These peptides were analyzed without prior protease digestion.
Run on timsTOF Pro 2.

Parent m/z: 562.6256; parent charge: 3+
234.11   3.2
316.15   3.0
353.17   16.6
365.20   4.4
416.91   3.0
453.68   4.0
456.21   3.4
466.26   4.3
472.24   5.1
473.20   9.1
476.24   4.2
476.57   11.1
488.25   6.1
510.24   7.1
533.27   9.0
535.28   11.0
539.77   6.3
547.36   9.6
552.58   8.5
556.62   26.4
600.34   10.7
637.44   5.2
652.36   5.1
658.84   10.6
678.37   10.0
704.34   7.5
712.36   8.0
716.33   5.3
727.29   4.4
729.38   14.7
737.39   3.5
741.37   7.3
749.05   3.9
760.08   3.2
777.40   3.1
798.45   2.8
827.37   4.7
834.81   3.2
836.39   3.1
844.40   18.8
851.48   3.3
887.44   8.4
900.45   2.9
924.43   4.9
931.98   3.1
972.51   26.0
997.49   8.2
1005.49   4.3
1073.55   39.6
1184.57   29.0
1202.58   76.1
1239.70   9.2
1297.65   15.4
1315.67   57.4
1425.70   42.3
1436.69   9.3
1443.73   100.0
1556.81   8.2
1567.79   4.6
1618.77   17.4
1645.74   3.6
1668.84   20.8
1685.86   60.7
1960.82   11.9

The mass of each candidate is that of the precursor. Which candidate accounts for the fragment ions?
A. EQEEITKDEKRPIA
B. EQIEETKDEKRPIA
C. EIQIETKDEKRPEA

Candidate C.

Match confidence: 0.99
Peak labels: 316.15 y3, 472.24 y4, 600.34 y5, 729.38 y6, 365.20 y6++, 844.40 y7, 972.51 y8, 1073.55 y9, 1202.58 y10, 1315.67 y11, 1443.73 y12, 1556.81 y13, 712.36 y6-NH3, 827.37 y7-NH3, 1184.57 y10-H2O, 1297.65 y11-H2O, 1425.70 y12-H2O, 353.17 b3-H2O, 466.26 b4-H2O, 556.62 p-H2O+++, 1685.86 p